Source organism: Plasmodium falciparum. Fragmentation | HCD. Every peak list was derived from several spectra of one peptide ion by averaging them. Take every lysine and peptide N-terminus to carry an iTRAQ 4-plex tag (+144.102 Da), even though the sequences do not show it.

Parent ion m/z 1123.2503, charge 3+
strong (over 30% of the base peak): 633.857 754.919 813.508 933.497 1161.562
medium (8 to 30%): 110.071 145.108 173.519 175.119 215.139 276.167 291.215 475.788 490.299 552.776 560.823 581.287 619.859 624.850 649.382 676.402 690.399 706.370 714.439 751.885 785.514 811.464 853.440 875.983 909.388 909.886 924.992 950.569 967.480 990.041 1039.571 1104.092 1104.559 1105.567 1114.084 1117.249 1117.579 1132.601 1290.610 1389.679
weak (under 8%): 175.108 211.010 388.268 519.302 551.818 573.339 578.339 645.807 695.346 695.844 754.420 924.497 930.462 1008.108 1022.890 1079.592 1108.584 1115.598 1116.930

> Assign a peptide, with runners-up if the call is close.
1. RNLSVVHSTQIEIEDIVEGHNFSETLTR (99%)

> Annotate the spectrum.
y1 +R: 175.119
y2 +T: 276.167
y4 +TL: 490.299
y6 +SE: 706.370
y7 +F: 853.440
y8 +N: 967.480
y9++ +H: 552.776
y10 +G: 1161.562
y10++: 581.287
y11 +E: 1290.610
y11++: 645.807
y12 +V: 1389.679
y12++: 695.346
y13++ +I: 751.885
y16++ +IED: 930.462
b5: 714.439
b6 +V: 813.508
b7 +H: 950.569
b7++: 475.788
b8++ +S: 519.302
b10++ +TQ: 633.857
b11++ +I: 690.399
b12++ +E: 754.919
b13++ +I: 811.464
b14++ +E: 875.983
b15++ +D: 933.497
b16++ +I: 990.041
b17++ +V: 1039.571
b18++ +E: 1104.092
b19++ +G: 1132.601
b9-H2O++: 560.823
b10-H2O++: 624.850
b15-H2O++: 924.497
b15-NH3++: 924.992
a6: 785.514
precursor-H2O+++: 1117.249
precursor-NH3+++: 1117.579
int TL: 215.139
imm(H): 110.071
cleaved tag: 145.108
y12++ isotope: 695.844

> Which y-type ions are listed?
y1, y2, y4, y6, y7, y8, y9, y10, y11, y12, y13 and y16.

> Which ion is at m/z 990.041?
At m/z 990.041 the ion is b16++, which denotes the first 16 residues (RNLSVVHSTQIEIEDI), charge 2+.

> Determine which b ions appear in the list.
b5, b6, b7, b8, b10, b11, b12, b13, b14, b15, b16, b17, b18 and b19.